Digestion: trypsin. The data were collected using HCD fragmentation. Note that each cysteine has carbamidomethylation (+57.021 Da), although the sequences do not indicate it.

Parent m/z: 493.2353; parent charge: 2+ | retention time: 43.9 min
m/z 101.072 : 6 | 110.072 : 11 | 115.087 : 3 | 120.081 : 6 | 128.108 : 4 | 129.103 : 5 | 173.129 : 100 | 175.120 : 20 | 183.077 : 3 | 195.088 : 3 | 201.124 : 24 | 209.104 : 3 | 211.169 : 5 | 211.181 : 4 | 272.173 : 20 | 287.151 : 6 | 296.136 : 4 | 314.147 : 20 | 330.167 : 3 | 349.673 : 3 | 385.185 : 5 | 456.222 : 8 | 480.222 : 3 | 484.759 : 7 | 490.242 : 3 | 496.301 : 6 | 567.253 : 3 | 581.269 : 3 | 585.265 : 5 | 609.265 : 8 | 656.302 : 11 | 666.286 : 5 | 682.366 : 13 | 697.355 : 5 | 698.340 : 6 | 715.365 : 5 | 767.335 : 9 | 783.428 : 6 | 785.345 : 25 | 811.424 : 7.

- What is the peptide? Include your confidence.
  TVEAEAAHGT
P(correct): 99%
Could also be: none

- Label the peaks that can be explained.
  314.147 y3+ | 385.185 y4+ | 456.222 y5+ | 585.265 y6+ | 656.302 y7+ | 785.345 y8+ | 201.124 b2+ | 330.167 b3+ | 296.136 y3-H2O+ | 567.253 y6-H2O+ | 767.335 y8-H2O+ | 173.129 a2+ | 195.088 internal-HG | 209.104 internal-AH | 110.072 imm. H

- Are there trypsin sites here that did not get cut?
  Missed cleavages: none.

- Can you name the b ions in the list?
  b2 and b3.